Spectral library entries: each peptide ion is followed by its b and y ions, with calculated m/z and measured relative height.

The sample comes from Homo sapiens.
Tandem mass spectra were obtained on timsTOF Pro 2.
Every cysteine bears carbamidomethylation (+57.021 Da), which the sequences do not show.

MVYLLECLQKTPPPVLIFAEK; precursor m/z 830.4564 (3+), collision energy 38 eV
231.116,72 "b2" | 394.180,85 "b3" | 410.252,64 "y7^2+" | 494.261,68 "y4" | 507.264,77 "b4" | 507.305,100 "y9^2+" | 555.832,71 "y10^2+" | 606.355,54 "y11^2+" |
607.345,32 "y5" | 620.348,74 "b5" | 690.357,60 "b11^2+" | 720.429,55 "y6" | 749.390,13 "b6" | 787.409,87 "b13^2+" | 870.990,60 "y15^2+" | 885.470,25 "b15^2+" |
909.421,81 "b7" | 916.550,81 "y8" | 935.511,66 "y16^2+" | 992.053,58 "y17^2+" | 1013.603,58 "y9" | 1048.595,60 "y18^2+" | 1110.656,59 "y10" | 1130.126,74 "y19^2+" |
1150.563,32 "b9" | 1172.128,60 "b20^2+" | 1179.661,47 "y20^2+" | 1211.703,26 "y11" | 1278.658,58 "b10" | 1339.798,22 "y12" | 1379.706,23 "b11" | 1573.812,39 "b13"

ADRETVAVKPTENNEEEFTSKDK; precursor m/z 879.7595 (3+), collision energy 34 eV
343.172,68 "b3" | 725.383,100 "y6" | 834.373,66 "y14^2+" | 854.425,82 "y7" | 970.532,32 "b9" | 1124.522,8 "b20^2+"

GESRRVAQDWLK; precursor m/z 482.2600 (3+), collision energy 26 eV
260.197,34 "y2" | 446.276,32 "y3" | 500.252,100 "b9^2+" | 561.303,32 "y4" | 586.306,29 "b5" | 593.292,85 "b10^2+" | 649.834,57 "b11^2+" | 689.362,11 "y5" |
760.399,34 "y6" | 884.470,43 "b8"

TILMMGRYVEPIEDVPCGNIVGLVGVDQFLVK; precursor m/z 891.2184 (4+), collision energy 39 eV
587.845,78 "y11^2+" | 749.419,40 "y6" | 750.943,7 "y14^2+" | 824.907,93 "b14^2+" | 848.488,42 "y7" | 874.442,94 "b15^2+" | 905.509,67 "y8" | 907.995,64 "y17^2+" |
966.490,100 "b8" | 1004.578,40 "y9" | 1031.494,57 "b18^2+" | 1065.558,49 "b9" | 1079.564,80 "y20^2+" | 1088.515,49 "b19^2+" | 1117.662,40 "y10" | 1145.057,82 "b20^2+" |
1174.683,37 "y11" | 1184.633,56 "y22^2+" | 1194.592,92 "b21^2+" | 1194.601,26 "b10" | 1273.751,29 "y12" | 1291.654,39 "b11" | 1404.738,50 "b12" | 1528.766,66 "b28^2+" |
1552.301,7 "y28^2+"

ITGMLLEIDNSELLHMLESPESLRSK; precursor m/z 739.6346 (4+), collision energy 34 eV
215.139,18 "b2" | 234.145,15 "y2" | 272.160,28 "b3" | 390.246,10 "y3" | 403.201,100 "b4" | 408.732,35 "y7^2+" | 452.248,65 "y8^2+" | 503.330,19 "y4" |
516.285,76 "b5" | 516.770,16 "y9^2+" | 573.312,17 "y10^2+" | 590.362,28 "y5" | 629.369,32 "b6" | 638.832,14 "y11^2+" | 707.361,25 "y12^2+" | 719.405,19 "y6" |
758.412,26 "b7" | 763.903,19 "y13^2+" | 816.457,40 "y7" | 820.445,33 "y14^2+" | 840.437,12 "b15^2+" | 871.496,10 "b8" | 884.967,25 "y15^2+" | 903.489,14 "y8" |
905.958,15 "b16^2+" | 928.483,19 "y16^2+" | 962.500,13 "b17^2+" | 985.504,14 "y17^2+" | 986.523,18 "b9" | 1027.021,15 "b18^2+" | 1032.532,13 "y9" | 1043.018,59 "y18^2+" |
1070.537,11 "b19^2+" | 1099.560,75 "y19^2+" | 1100.566,38 "b10" | 1145.616,11 "y10" | 1164.081,75 "y20^2+" | 1183.585,3 "b21^2+" | 1220.623,32 "y21^2+" | 1276.657,7 "y11" |
1277.165,13 "y22^2+" | 1283.643,8 "b23^2+" | 1316.640,10 "b12" | 1342.685,10 "y23^2+" | 1413.715,8 "y12" | 1526.800,7 "y13"

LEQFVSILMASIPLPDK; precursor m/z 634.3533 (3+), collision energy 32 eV
285.168,82 "y5^2+" | 359.193,75 "y3" | 472.277,56 "y4" | 569.329,80 "y5" | 617.329,100 "b5" | 682.413,39 "y6" | 769.445,66 "y7" | 817.445,36 "b7" |
840.483,51 "y8" | 930.529,69 "b8" | 971.523,34 "y9"

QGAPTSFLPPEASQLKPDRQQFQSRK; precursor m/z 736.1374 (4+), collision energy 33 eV
257.124,100 "b3" | 518.305,43 "y4" | 539.299,63 "y8^2+" | 542.257,31 "b6" | 689.325,68 "b7" | 802.409,71 "b8" | 829.958,79 "y13^2+" | 908.992,64 "y15^2+" |
973.514,60 "y16^2+" | 1022.040,66 "y17^2+" | 1070.567,84 "y18^2+" | 1127.109,32 "y19^2+" | 1200.643,65 "y20^2+" | 1244.159,42 "y21^2+" | 1294.683,55 "y22^2+"

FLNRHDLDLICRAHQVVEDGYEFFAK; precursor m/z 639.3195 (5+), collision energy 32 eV
365.218,53 "y3" | 392.198,60 "b6^2+" | 448.741,42 "b7^2+" | 506.254,100 "b8^2+" | 512.287,57 "y4" | 641.329,42 "y5" | 783.390,40 "b6" | 804.393,38 "y6" |
812.922,70 "b13^2+" | 861.414,29 "y7" | 881.452,52 "b14^2+" | 945.481,51 "b15^2+" | 976.441,44 "y8" | 995.015,92 "b16^2+" | 1011.501,39 "b8" | 1105.484,52 "y9" |
1204.552,58 "y10"

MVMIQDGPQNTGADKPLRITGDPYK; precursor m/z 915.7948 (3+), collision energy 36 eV
362.157,34 "b3" | 407.229,65 "y3" | 475.241,59 "b4" | 579.277,33 "y5" | 603.299,82 "b5" | 644.375,39 "y11^2+" | 718.326,33 "b6" | 775.348,51 "b7" |
873.463,54 "y16^2+" | 986.018,5 "y18^2+" | 1014.529,47 "y19^2+" | 1072.043,35 "y20^2+" | 1084.054,15 "b20^2+" | 1114.502,36 "b10" | 1136.072,45 "y21^2+" | 1170.078,100 "b22^2+" |
1192.614,66 "y22^2+" | 1258.134,53 "y23^2+" | 1307.668,29 "y24^2+"

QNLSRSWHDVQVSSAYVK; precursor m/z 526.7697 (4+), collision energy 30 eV
243.109,48 "b2" | 246.181,51 "y2" | 377.211,63 "y7^2+" | 409.245,89 "y3" | 480.282,57 "y4" | 505.252,54 "b8^2+" | 562.765,100 "b9^2+" | 567.314,74 "y5" |
612.299,62 "b10^2+" | 654.346,62 "y6" | 676.329,44 "b11^2+" | 686.358,45 "b6" | 725.863,64 "b12^2+" | 753.414,58 "y7" | 769.379,59 "b13^2+" | 872.437,23 "b7" |
881.473,41 "y8" | 1124.523,32 "b9"

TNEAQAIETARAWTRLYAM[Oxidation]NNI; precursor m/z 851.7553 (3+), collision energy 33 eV
216.098,12 "b2" | 345.140,63 "b3" | 360.188,34 "y3" | 416.178,48 "b4" | 507.223,22 "y4" | 544.236,40 "b5" | 578.260,30 "y5" | 615.273,31 "b6" |
628.815,42 "b12^2+" | 684.840,30 "y11^2+" | 741.324,22 "y6" | 850.429,51 "b15^2+" | 854.408,23 "y7" | 906.971,28 "b16^2+" | 913.454,20 "y15^2+" | 969.996,29 "y16^2+" |
988.503,28 "b17^2+" | 1005.515,63 "y17^2+" | 1010.509,27 "y8" | 1024.021,57 "b18^2+" | 1069.544,43 "y18^2+" | 1105.063,40 "y19^2+" | 1111.556,27 "y9" | 1154.561,100 "b20^2+" |
1169.584,32 "y20^2+" | 1211.582,54 "b21^2+"